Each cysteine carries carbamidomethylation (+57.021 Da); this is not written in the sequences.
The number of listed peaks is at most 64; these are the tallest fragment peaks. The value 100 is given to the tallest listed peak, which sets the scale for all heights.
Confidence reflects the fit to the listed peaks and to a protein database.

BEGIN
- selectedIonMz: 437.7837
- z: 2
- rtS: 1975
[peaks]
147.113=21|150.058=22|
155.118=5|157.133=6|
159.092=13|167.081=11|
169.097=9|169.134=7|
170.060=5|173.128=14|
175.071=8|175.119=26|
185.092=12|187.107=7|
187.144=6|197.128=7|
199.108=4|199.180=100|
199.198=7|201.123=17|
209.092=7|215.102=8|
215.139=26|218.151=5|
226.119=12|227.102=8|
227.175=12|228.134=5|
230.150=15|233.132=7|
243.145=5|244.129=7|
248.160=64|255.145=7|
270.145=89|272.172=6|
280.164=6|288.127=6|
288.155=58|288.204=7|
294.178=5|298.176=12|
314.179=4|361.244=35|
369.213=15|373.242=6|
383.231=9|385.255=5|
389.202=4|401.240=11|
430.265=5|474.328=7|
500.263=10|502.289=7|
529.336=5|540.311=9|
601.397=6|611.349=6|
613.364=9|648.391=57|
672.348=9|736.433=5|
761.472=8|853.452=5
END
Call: LISSIITK
Est. probability: 99%
PTMs: none
Molecular formula: C40H75N9O12
Precursor mass error: -0.8 ppm
Share of listed intensity explained: 53%
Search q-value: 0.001
Protein match: Protein transport protein SEC31 (MMYC01_205416, A0A175W258)
Protein positions: 613-620
Organism: Madurella mycetomatis
Residues the ladder does not order: none
Annotated peaks:
147.113 y1
199.180 a2
227.175 b2
230.150 y2-H2O
248.160 y2
270.145 int. ISS-H2O
288.155 int. ISS
361.244 y3
373.242 a4
383.231 b4-H2O
401.240 b4
474.328 y4
648.391 y6
761.472 y7

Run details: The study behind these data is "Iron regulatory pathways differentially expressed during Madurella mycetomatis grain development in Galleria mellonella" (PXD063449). Sample origin: Madurella mycetomatis. Conditions of this sample: strain: MM55; material: mycelia; treatment: iron limitation; time: 7 days; medium: iron-deplete yeast nitrogen base with glucose and glutamine, pH 6.5; extract: SDS lysate, FASP tryptic digest. Enzyme: trypsin. Mass spectrometer: Q Exactive. Fragmentation method: HCD.